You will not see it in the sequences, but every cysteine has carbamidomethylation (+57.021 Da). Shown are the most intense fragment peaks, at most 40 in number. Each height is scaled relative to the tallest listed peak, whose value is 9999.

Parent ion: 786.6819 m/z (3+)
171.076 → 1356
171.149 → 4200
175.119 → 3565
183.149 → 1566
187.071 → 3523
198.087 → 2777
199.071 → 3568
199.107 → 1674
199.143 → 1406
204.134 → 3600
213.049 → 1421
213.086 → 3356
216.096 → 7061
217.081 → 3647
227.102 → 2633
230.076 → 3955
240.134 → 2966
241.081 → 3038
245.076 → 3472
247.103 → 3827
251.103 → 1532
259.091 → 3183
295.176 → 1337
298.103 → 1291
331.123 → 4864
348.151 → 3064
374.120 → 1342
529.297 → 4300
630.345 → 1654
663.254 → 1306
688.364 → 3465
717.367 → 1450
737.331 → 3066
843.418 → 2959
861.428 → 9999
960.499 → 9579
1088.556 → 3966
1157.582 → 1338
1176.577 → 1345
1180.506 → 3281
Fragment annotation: int(EG) at 187.071 | int(QS-H2O) at 198.087 | int(QS) at 216.096 | int(DE-CO) at 217.081 | y2-NH3 at 230.076 | int(EE-H2O) at 241.081 | int(DE) at 245.076 | y2 at 247.103 | int(EE) at 259.091 | y3-NH3 at 331.123 | y3 at 348.151 | int(DEE) at 374.120 | b5 at 529.297 | b6 at 630.345 | y6 at 663.254 | b9-H2O at 843.418 | b9 at 861.428 | b10 at 960.499 | b11 at 1088.556 | b12-H2O at 1157.582
Likeliest peptide: KVSDVTSSGVQSFDEEEGETNN
Estimated confidence: fairly high, 90%
PTMs: none | Formula: C95H148N26O44 | Theoretical neutral mass: 2357.0143 Da | Precursor mass error: +4.1 ppm | Observed mass: 2357.024 Da

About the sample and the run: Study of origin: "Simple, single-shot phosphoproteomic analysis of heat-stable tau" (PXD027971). Species listed for the study: Macaca mulatta and Rattus norvegicus. The sample: material: dorsolateral prefrontal cortex; time: 7 years of age; age group: young; extract: heat-stable fraction, TiO2 phosphopeptide enrichment. The digest was prepared with trypsin. Instrument of acquisition: Q Exactive.